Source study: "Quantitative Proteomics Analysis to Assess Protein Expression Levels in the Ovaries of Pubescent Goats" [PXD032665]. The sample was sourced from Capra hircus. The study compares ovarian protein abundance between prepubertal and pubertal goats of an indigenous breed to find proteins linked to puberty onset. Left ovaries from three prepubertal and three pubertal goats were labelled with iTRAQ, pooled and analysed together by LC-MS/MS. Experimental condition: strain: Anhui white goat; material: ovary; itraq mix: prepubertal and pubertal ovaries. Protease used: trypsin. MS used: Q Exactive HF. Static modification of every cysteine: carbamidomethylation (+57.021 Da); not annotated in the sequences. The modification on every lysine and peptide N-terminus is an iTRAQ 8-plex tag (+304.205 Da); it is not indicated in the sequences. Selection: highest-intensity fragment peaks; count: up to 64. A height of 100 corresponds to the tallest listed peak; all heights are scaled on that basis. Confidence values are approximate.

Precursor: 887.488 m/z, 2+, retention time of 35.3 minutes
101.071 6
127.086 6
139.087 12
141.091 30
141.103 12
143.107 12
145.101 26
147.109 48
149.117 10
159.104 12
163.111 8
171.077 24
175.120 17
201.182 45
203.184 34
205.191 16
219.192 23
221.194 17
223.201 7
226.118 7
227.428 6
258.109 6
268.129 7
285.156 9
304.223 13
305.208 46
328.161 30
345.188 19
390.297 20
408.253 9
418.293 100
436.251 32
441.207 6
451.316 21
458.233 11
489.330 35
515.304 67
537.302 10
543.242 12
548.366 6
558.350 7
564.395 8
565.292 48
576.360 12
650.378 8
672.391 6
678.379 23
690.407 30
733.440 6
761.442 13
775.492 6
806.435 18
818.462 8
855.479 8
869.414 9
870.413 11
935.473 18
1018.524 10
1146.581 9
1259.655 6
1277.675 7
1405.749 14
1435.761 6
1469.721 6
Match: MEIQEM[Oxidation]QLK (low, 50%); MELQEM[Oxidation]QLK (low, 50%)
The I/L forms fit the peaks equally well.
Interpreted peaks (first sequence):
101.071  imm(Q)
305.208  whole tag
408.253  a(1)
436.251  b(1)
451.316  y(1)
537.302  a(2)
564.395  y(2)
565.292  b(2)
650.378  a(3)
678.379  b(3)
775.492  y(4)-CH4SO
806.435  b(4)
855.479  prec-CH4SO²⁺
935.473  b(5)
1259.655  b(8)-CH4SO